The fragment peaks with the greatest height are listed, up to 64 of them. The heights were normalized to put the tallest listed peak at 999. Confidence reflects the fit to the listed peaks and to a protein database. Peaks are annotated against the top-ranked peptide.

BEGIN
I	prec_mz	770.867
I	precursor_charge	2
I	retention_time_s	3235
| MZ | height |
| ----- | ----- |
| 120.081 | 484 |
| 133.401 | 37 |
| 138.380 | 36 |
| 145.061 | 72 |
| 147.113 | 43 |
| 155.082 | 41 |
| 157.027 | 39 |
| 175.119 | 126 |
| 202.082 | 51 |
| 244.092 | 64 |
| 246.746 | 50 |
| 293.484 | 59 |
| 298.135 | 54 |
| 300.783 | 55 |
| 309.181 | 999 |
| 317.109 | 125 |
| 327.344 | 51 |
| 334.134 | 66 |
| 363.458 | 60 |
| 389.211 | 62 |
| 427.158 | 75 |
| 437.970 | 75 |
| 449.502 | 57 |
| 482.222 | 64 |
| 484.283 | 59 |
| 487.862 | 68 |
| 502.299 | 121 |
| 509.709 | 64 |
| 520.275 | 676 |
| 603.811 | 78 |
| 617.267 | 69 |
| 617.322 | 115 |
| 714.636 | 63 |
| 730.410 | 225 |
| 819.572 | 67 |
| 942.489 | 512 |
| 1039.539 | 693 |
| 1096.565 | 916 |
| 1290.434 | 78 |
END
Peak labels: 175.119 [y1]; 502.299 [y4]; 617.322 [y5]; 730.410 [y6]; 942.489 [y8]; 1039.539 [y9]; 520.275 [y9++]; 1096.565 [y10]; 145.061 [b2]; 202.082 [b3]; 317.109 [b4]; 484.283 [y4-H2O]; 603.811 [y11-H2O++]; 427.158 [b5-H2O]; 155.082 [internal GP]; 244.092 [internal DQ]
Proposed peptides: {"SGGDQGPPDLDEVVR": "very strong, 99%"}
Formula: C63H101N19O26
Calculated monoisotopic mass: 1539.7165 Da
Share of listed intensity explained: 59%
Neutral mass: 1539.719 Da

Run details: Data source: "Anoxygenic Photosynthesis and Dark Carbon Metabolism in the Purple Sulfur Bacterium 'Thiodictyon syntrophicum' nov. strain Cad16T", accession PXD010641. Organism of origin: Candidatus Thiodictyon syntrophicum str. Cad16. Sample details: strain: Cad16T; genome: GCA_002813775.1; material: cells from in situ dialysis bag culture; medium: autotrophic Pfennig's medium II; setting: Lake Cadagno chemocline, in situ. Proteolysis: trypsin. The peptide ions were fragmented by HCD; the mass spectrometer was Q Exactive.